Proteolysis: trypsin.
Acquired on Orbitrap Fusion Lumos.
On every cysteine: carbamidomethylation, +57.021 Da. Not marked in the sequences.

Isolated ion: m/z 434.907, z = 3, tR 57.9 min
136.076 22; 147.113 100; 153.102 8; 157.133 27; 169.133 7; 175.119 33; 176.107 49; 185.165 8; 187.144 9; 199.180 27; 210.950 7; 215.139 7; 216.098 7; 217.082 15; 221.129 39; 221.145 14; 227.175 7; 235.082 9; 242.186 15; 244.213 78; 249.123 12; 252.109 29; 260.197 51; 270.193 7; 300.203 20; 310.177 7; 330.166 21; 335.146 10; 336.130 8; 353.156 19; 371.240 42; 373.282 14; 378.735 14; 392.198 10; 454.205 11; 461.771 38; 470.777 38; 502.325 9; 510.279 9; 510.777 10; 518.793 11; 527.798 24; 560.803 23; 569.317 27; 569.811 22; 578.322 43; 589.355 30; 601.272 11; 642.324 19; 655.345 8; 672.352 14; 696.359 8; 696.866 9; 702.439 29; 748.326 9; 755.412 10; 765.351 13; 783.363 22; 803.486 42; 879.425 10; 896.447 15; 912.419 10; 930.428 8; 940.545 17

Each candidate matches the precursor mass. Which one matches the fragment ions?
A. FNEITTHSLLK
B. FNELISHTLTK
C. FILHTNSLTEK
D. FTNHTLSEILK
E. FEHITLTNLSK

D.

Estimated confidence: almost certain
Ion assignments:
m/z 147.11: y1+
m/z 260.20: y2+
m/z 578.32: y10++
m/z 803.49: y7+
m/z 221.13: a2+
m/z 461.77: y8-H2O++
m/z 470.78: y8++
m/z 589.36: y5+
m/z 702.44: y6+
m/z 252.11: int(NH)
m/z 569.32: y10-H2O++
m/z 199.18: int(IL-CO)
m/z 527.80: y9++
m/z 569.81: y10-NH3++
m/z 330.17: int(LSE)
m/z 353.16: int(TNH)
m/z 940.55: y8+
m/z 217.08: int(SE)
m/z 242.19: y2-H2O+
m/z 373.28: y3+
m/z 249.12: b2+
m/z 518.79: y9-H2O++
m/z 454.21: int(TNHT)
m/z 601.27: b5+
m/z 335.15: int(TNH-H2O)
m/z 912.42: b8-H2O+
m/z 502.33: y4+
m/z 187.14: y3++
m/z 930.43: b8+
m/z 227.18: int(IL)
m/z 215.14: int(TL)
m/z 216.10: int(TN)